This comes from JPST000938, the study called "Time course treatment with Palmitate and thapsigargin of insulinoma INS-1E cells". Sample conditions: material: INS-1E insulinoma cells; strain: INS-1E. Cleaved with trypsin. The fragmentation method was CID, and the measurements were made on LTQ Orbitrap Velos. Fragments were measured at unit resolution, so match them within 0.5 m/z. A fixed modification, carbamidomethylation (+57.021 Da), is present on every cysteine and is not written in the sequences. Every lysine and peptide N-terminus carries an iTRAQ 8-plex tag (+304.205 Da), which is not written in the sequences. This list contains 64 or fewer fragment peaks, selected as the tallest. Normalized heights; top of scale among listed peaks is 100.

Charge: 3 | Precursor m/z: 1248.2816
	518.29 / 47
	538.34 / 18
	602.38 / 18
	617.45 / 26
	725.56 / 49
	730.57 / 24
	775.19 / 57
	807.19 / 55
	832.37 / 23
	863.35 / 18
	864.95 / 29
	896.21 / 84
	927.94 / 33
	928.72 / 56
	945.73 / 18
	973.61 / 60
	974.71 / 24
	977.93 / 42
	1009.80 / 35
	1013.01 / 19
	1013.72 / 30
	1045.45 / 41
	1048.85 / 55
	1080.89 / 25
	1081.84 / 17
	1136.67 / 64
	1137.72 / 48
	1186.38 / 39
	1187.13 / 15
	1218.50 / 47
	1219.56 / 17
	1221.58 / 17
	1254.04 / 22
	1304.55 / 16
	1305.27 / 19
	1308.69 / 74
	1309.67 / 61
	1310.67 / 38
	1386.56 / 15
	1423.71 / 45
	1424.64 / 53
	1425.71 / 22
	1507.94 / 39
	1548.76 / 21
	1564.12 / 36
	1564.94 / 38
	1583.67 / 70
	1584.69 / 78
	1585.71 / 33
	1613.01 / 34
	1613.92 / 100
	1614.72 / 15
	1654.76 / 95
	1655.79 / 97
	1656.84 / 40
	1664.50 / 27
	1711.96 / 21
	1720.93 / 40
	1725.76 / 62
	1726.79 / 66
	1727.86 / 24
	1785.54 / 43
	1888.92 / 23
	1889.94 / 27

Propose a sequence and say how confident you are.
#1 M(ox)M(ox)KGDFYVIEYAACDATYNEIVTLER | 99%

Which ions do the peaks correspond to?
1655.79 → y14+i
1654.76 → y14
1584.69 → y13+i
1308.69 → y11
1583.67 → y13
1726.79 → y15+i
1136.67 → y9
1725.76 → y15
1309.67 → y11+i
973.61 → y8
807.19 → b8^2
1048.85 → y24^3
1137.72 → y9+i
1218.50 → b15^2
518.29 → y4
1423.71 → y12
1009.80 → y17^2 or b11^2
927.94 → b10^2
1889.94 → y16+i
617.45 → y5
1080.89 → b13^2
730.57 → y6
974.71 → y8+i
1888.92 → y16
1254.04 → b16^2
602.38 → b5^2
863.35 → y15^2 or b9^2
1304.55 → b17^2

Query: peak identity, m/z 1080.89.
At m/z 1080.89: b13^2, corresponding to the first 13 residues (MMKGDFYVIEYAA), charge 2+.